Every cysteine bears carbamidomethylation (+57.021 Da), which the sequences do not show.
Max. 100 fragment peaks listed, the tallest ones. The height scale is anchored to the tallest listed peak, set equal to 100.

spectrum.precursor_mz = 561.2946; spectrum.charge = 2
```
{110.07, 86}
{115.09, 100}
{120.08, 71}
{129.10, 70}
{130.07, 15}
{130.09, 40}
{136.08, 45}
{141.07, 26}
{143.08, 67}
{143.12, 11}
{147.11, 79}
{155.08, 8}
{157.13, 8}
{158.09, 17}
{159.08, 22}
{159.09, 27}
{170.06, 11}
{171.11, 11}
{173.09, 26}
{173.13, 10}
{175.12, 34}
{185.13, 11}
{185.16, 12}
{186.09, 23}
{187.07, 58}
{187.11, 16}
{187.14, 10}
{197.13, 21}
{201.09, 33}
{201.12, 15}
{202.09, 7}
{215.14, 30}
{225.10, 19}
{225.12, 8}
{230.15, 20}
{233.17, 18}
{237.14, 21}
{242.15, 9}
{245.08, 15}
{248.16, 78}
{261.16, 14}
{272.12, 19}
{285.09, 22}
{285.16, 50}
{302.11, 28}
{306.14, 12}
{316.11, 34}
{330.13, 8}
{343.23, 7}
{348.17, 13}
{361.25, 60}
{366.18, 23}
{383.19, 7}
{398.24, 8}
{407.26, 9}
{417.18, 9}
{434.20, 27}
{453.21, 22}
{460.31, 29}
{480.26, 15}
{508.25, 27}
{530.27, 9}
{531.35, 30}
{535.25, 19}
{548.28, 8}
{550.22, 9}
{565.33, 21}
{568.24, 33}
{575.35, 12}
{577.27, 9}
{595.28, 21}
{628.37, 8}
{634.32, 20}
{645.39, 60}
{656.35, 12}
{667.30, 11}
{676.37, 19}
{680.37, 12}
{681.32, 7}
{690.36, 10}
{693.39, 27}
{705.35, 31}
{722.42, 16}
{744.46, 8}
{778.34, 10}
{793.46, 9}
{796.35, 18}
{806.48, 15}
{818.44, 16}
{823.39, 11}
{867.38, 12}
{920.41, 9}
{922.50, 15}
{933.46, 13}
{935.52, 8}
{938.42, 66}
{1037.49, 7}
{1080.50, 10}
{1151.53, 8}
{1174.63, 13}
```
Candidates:
1. ADEIQSAFIK: secure
Modifications: none | Monoisotopic mass: 1120.5764 Da | Cleavages seen: 6 of 9 | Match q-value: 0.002 | Neutral mass: 1120.575 Da
Fragment matches: 147.11 = y1+ | 407.26 = y3+ | 565.33 = y5+ | 693.39 = y6+ | 806.48 = y7+ | 935.52 = y8+ | 187.07 = b2+ | 316.11 = b3+ | 129.10 = y1-H2O+ | 130.09 = y1-NH3+ | 676.37 = y6-NH3+ | 159.08 = a2+ | 120.08 = imm(F)

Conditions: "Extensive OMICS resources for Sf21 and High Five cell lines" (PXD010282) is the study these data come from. The study's record names Spodoptera frugiperda and Trichoplusia ni. The protease used was trypsin. Fragment peaks have been charge-reduced to 1+ wherever their charge could be determined.